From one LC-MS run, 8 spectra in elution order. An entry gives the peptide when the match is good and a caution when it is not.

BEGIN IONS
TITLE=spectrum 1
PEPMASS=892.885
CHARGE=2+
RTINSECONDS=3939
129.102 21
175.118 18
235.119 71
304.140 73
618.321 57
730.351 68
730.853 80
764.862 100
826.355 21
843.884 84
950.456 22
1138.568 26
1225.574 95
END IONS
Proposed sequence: SAS(ph)PHSTSGQFPGTSTR
Posterior probability: 85%
Alternative assignments: S(ph)ASPHSTSGQFPGTSTR, 5%
Ions assigned for the first candidate: 175.118 is y1, 618.321 is y6, 950.456 is y9, 1138.568 is y11, 1225.574 is y12, 730.351 is y14++, 764.862 is y15-H3PO4++, 843.884 is precursor-H3PO4++, 235.119 is int(PH), 730.853 is y14++ iso1

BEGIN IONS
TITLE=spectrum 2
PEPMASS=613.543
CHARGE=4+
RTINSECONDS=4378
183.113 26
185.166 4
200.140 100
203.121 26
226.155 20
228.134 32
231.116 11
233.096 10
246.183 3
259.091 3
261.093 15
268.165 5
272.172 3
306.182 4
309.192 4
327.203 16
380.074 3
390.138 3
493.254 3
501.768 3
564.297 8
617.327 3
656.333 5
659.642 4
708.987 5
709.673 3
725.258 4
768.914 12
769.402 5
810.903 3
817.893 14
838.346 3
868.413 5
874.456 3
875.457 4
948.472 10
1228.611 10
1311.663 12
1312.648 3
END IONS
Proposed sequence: NLVMEETPKT(ph)PEQEKEQNVK
Posterior probability: 99%
Ions assigned: 246.183 is y2, 617.327 is y5, 874.456 is y7, 501.768 is y8++, 1228.611 is y10, 817.893 is y13++, 868.413 is y14++, 708.987 is y17+++, 228.134 is b2, 327.203 is b3, 493.254 is y8-NH3++, 1311.663 is y11-H3PO4, 656.333 is y11-H3PO4++, 768.914 is y13-H3PO4++, 948.472 is y16-H3PO4++, 309.192 is b3-H2O, 200.140 is a2, 203.121 is int(VM-CO), 226.155 is int(PK), 231.116 is int(VM), 233.096 is int(ME-CO), 259.091 is int(EE), 261.093 is int(ME)

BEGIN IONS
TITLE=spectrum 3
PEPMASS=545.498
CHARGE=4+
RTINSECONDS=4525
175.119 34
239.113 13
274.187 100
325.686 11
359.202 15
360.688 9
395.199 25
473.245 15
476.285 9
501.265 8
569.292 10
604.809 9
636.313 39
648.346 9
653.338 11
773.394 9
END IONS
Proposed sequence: HTTVGS(ph)IPAHS(ph)TGRLDDVR
Posterior probability: 35%
Alternative assignments: HTT(ph)VGSIPAHS(ph)TGRLDDVR, 25%; HTTVGS(ph)IPAHST(ph)GRLDDVR, 15%; HTT(ph)VGSIPAHST(ph)GRLDDVR, 10%
Ions assigned for the first candidate: 175.119 is y1, 274.187 is y2, 239.113 is b2, 569.292 is y10-H3PO4++, 604.809 is y11-H3PO4++, 653.338 is y12-H3PO4++

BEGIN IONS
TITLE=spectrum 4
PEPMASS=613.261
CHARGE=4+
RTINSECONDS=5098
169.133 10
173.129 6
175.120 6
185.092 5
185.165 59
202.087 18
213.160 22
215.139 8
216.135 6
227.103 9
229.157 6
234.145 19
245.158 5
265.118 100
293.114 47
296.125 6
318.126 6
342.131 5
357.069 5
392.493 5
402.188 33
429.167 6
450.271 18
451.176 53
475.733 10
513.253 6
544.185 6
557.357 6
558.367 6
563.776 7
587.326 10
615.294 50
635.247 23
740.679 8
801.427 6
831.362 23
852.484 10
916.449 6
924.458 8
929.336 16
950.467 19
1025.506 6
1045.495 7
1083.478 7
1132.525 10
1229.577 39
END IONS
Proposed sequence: YEPEDSHS(ph)PVPSEDDVHGFVK
Posterior probability: 70%
Alternative assignments: YEPEDS(ph)HSPVPSEDDVHGFVK, 15%
Ions assigned for the first candidate: 450.271 is y4, 587.326 is y5, 801.427 is y7, 916.449 is y8, 1045.495 is y9, 1132.525 is y10, 1229.577 is y11, 615.294 is y11++, 293.114 is b2, 229.157 is y2-NH3, 265.118 is a2, 342.131 is int(PED), 544.185 is int(PSEDD)

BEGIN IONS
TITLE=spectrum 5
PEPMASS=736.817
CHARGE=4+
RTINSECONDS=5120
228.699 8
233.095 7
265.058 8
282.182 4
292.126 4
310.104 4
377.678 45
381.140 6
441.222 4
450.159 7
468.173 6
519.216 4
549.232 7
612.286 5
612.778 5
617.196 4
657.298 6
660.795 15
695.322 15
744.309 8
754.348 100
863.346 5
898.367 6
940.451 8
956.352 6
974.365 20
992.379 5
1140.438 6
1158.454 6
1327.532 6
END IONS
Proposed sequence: EMSYQHSEPSPALPS(ph)PDASVPSEHER
Posterior probability: 90%
Ions assigned: 441.222 is y3, 657.298 is y5, 754.348 is y6, 377.678 is y6++, 940.451 is y8, 612.286 is y11++, 744.309 is y13++, 992.379 is b8, 695.322 is y13-H3PO4++, 974.365 is b8-H2O, 1158.454 is b10-H2O, 1327.532 is b12-NH3, 233.095 is a2, 265.058 is int(PS(ph)), 282.182 is int(PAL)

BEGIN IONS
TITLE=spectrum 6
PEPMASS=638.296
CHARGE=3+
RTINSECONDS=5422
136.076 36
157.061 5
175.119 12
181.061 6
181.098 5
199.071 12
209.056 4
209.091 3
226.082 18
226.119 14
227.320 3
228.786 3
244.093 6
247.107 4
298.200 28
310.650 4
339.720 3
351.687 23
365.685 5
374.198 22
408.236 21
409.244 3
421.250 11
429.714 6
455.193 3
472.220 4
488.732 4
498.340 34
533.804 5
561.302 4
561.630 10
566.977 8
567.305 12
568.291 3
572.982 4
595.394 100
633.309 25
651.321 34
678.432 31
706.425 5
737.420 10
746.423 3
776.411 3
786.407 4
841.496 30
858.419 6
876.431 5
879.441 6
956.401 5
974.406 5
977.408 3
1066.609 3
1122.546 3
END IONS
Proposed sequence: ENPRAT(ph)PQYT(ph)PPLIR
Posterior probability: 99%
Ions assigned: 175.119 is y1, 498.340 is y4, 595.394 is y5, 298.200 is y5++, 776.411 is y6, 244.093 is b2, 974.406 is b8, 678.432 is y6-H3PO4, 339.720 is y6-H3PO4++, 841.496 is y7-H3PO4, 421.250 is y7-H3PO4++, 1066.609 is y9-H3PO4, 533.804 is y9-H3PO4++, 786.407 is y13-H3PO4++, 226.082 is b2-H2O, 651.321 is b6-H3PO4, 876.431 is b8-H3PO4, 956.401 is b8-H2O, 226.119 is int(PQ), 136.076 is imm(Y)

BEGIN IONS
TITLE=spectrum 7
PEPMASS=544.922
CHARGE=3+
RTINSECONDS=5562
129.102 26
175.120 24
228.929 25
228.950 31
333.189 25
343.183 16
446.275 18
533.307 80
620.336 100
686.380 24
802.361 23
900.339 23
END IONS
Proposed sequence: S(ph)KSDSSLDISSLTGR
Posterior probability: 25%
Alternative assignments: SKSDSS(ph)LDISSLTGR, 20%; SKS(ph)DSSLDISSLTGR, 20%; SKSDS(ph)SLDISSLTGR, 20%
Ions assigned for the first candidate: 175.120 is y1, 333.189 is y3, 446.275 is y4, 533.307 is y5, 620.336 is y6, 900.339 is b8, 802.361 is b8-H3PO4

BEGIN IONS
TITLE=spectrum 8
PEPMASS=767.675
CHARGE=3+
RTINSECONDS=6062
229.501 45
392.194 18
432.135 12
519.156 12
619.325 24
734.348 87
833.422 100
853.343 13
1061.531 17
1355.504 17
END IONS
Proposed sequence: SKS(ph)DQNLASNDDIVDNLGGMK
Posterior probability: 45%
Alternative assignments: S(ph)KSDQNLASNDDIVDNLGGMK, 45%
Ions assigned for the first candidate: 392.194 is y4, 619.325 is y6, 734.348 is y7, 833.422 is y8, 1061.531 is y10, 853.343 is b7, 1355.504 is b12, 432.135 is int(SNDD)

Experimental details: The specimen is from Caenorhabditis elegans. The study asks how C. elegans encodes a learned salt concentration, and seeks neuronal targets of the kinase PKC-1. Neuron-specific proteins were biotinylated by pan-neuronal TurboID and enriched with streptavidin. Total and phosphopeptide profiles were then compared between pkc-1 loss-of-function mutants and worms expressing gain-of-function pkc-1 pan-neuronally, in triplicate. Young adult worms sonicated in PTS buffer; biotinylated proteins enriched on streptavidin agarose; reduced, alkylated, trypsin digested, detergent removed, C18 desalted. Conditions of this sample: material: whole animals, neuronal proteins labelled by TurboID; genotype: pan-neuronal pkc-1(A160E) gain of function; pan-neuronal TurboID; time: young adult; extract: streptavidin-enriched proteins, phosphopeptides. The protease used was trypsin. How were the spectra acquired? On Q Exactive HF, using HCD.